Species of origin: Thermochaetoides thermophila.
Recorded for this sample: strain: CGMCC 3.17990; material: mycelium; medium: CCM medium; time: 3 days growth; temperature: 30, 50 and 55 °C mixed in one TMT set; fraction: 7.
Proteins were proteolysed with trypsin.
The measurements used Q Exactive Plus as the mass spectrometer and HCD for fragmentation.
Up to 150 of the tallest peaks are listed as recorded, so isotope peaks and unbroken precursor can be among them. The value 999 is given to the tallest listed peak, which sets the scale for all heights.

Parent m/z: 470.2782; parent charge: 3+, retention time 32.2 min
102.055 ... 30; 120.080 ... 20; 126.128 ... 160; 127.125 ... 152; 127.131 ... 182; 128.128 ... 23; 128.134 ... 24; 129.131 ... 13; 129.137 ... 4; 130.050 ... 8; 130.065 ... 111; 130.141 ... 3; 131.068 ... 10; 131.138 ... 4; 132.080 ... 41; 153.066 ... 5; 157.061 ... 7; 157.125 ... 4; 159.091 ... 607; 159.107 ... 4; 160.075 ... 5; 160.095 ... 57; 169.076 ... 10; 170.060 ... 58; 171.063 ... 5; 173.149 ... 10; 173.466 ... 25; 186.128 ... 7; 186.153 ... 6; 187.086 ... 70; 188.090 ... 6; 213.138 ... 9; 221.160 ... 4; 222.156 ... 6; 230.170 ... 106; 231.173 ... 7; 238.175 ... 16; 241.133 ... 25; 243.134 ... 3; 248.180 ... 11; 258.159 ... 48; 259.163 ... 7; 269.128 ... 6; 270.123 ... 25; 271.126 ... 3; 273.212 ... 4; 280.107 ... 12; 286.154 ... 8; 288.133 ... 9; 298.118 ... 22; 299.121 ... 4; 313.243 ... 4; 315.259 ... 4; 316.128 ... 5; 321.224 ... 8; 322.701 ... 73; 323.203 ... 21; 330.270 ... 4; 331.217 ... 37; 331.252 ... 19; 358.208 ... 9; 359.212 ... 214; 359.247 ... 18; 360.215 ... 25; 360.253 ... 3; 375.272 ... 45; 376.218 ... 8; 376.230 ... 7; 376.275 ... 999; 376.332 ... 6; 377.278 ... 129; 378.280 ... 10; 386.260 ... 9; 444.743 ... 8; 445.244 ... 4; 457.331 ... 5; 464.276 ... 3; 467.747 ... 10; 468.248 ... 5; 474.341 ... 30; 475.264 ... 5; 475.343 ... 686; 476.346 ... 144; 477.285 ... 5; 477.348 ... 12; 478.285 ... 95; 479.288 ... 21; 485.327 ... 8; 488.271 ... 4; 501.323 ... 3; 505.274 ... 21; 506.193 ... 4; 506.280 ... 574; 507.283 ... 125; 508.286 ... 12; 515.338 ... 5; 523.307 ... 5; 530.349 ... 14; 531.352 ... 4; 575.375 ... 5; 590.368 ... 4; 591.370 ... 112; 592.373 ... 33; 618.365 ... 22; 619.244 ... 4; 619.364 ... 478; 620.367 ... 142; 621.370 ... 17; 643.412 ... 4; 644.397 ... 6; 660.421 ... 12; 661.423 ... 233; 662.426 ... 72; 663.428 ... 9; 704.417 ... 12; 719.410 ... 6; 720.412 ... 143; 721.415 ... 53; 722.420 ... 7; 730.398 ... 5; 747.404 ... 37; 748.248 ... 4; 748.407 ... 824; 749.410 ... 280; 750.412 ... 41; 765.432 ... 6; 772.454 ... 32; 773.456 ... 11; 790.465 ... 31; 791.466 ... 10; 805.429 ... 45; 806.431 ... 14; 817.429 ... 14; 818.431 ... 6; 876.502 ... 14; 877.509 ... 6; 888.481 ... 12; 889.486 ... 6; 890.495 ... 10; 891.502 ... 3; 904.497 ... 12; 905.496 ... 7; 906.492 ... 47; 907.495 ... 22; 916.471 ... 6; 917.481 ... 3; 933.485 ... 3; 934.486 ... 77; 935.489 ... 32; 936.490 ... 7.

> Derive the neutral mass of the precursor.
Computed: 1407.813 Da. Method: (m/z − 1.00728) × 3.

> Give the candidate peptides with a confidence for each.
#1 (+229.16)-EFLEWVK(+229.16) (almost certain, 99%)

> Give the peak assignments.
y1 = 376.28 | b4 = 748.41 | y2 = 475.34 | Imm-W = 159.09 | b2 = 506.28 | b3 = 619.36 | b4 13C = 749.41 | y3 = 661.42 | b1 = 359.21 | tag reporter = 127.13 | tag reporter = 126.13 | tag reporter = 127.13 | y2 13C = 476.35 | a4 = 720.41 | b3 13C = 620.37 | y1 13C = 377.28 | b2 13C = 507.28 | a3 = 591.37 | intact tag = 230.17 | a2 = 478.29 | b5 = 934.49 | y3-NH3²⁺ = 322.70 | y3 13C = 662.43 | Imm-W 13C = 160.10 | a4 13C = 721.42 | internal-WV-CO = 258.16 | a5 = 906.49 | b4 13C2 = 750.41 | y3²⁺ = 331.22 | a3 13C = 592.37 | y4-H2O = 772.45 | b5 13C = 935.49 | y4 = 790.47 | Imm-E = 102.06 | b1 13C = 360.22 | tag reporter = 128.13 | tag reporter = 128.13 | internal-EW-H2O = 298.12 | a5 13C = 907.50 | y3-NH3²⁺ 13C = 323.20 | a2 13C = 479.29 | Imm-F = 120.08 | y1-NH3 = 359.25 | b3 13C2 = 621.37 | y2²⁺ = 238.18 | tag reporter = 129.13 | y2 13C2 = 477.35 | b2 13C2 = 508.29 | y4-H2O 13C = 773.46 | y4 13C = 791.47 | y1 13C2 = 378.28 | internal-EW-CO = 288.13 | y3 13C2 = 663.43 | internal-WV = 286.15 | internal-WV-CO 13C = 259.16 | intact tag 13C = 231.17 | a4 13C2 = 722.42 | b5 13C2 = 936.49 | y3-NH3 = 644.40 | b5-H2O = 916.47 | b4-H2O = 730.40 | y2-H2O = 457.33 | internal-EW = 316.13 | tag reporter = 129.14 | b2-H2O = 488.27 | y3-H2O = 643.41 | tag reporter = 131.14 | internal-EW-H2O 13C = 299.12 | internal-LE = 243.13 | tag reporter = 130.14 | b5-H2O 13C = 917.48 | y1-NH3 13C = 360.25 | parent-H2O³⁺ = 464.28

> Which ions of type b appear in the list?
b1, b2, b3, b4 and b5.

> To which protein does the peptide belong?
Indoleamine 2,3-dioxygenase-like protein (CTHT_0051700, G0SDG5, Chaetomium thermophilum), residues 344 to 350.